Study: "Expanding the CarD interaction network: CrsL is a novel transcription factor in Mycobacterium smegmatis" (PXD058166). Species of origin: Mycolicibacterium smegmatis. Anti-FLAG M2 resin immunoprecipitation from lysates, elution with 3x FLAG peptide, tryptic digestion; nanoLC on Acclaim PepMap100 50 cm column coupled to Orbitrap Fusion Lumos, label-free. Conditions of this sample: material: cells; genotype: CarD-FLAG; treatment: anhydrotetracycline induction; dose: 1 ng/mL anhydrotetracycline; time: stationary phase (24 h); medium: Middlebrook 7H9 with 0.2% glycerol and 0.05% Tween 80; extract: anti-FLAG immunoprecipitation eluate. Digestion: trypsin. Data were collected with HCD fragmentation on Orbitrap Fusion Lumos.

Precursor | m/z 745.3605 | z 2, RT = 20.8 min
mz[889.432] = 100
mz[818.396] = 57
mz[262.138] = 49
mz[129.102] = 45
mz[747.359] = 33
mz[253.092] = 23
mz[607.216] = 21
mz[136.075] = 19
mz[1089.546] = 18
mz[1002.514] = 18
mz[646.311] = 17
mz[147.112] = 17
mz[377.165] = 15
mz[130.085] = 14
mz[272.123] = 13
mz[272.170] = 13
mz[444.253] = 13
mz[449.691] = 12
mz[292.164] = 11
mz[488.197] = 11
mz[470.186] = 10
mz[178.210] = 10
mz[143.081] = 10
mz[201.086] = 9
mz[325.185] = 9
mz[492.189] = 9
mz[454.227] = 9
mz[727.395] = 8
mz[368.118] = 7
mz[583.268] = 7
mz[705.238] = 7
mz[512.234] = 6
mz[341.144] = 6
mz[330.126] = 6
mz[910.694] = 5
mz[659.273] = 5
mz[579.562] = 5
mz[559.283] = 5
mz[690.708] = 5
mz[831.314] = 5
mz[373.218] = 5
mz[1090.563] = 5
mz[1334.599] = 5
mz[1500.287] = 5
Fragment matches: 272.170: y2; 373.218: y3; 444.253: y4; 559.283: y5; 646.311: y6; 747.359: y7; 818.396: y8; 889.432: y9; 1002.514: y10; 1089.546: y11; 143.081: b2; 272.123: b3; 488.197: b5; 470.186: b5-H2O; 583.268: b6-H2O; 201.086: internal AE; 330.126: internal AEE
Best candidate: AAEESIAATSDATPR [almost certain]
PTMs: none
Elemental formula: C60H100N18O26
Mass error: +0.6 ppm
Matched intensity: 51%
Bond coverage: 12 of 14